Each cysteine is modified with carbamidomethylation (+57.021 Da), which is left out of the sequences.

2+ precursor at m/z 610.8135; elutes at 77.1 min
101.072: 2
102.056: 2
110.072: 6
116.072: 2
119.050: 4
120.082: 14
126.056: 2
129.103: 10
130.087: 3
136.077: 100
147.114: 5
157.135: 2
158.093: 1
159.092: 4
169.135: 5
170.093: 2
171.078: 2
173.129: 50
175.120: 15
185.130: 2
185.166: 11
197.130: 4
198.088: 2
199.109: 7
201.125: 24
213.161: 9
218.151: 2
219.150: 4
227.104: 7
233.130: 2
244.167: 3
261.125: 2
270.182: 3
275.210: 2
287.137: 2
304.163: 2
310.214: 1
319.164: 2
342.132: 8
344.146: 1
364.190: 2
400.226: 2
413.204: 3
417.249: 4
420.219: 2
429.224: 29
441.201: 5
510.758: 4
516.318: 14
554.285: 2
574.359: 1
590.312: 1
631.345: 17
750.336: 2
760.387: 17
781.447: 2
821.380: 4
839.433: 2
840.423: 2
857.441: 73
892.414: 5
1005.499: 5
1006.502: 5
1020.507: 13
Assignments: y1 = 175.120 | y2 = 304.163 | y3 = 417.249 | y4 = 516.318 | y5 = 631.345 | y6 = 760.387 | y7 = 857.441 | y7++ = 429.224 | y8 = 1020.507 | y8++ = 510.758 | b2 = 201.125 | b3 = 364.190 | y1-NH3 = 158.093 | y2-NH3 = 287.137 | y7-H2O = 839.433 | y7-NH3 = 840.423 | y7-H2O++ = 420.219 | a2 = 173.129 | internal VI-CO = 185.166 | internal PE-CO = 199.109 | internal VI = 213.161 | internal PE = 227.104 | internal YP-CO = 233.130 | internal YP = 261.125 | internal PED = 342.132 | internal EDV = 344.146 | internal PEDV = 441.201 | internal PEDVI = 554.285 | E immonium = 102.056 | Y immonium = 136.077
Top candidate: SLYPEDVIER
Confidence: 99%
Mods: none; Elemental formula: C54H85N13O19; Monoisotopic mass: 1219.6085 Da; Precursor mass error: +3.3 ppm; Explained intensity: 78%; Bond coverage: 8 of 9; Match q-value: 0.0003; Protein match: Glutamate pyruvate transaminase (ALT1, A0A1D8PJP4); Residues: 122-131; Protein's organism: Candida albicans

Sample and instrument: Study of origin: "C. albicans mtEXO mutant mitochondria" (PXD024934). Taxon: Candida albicans. Experimental condition: material: isolated mitochondria; extract: FASP trypsin digest. Digestion enzyme: trypsin. Mass spectrometer: LTQ Orbitrap Elite. Fragmentation method: HCD.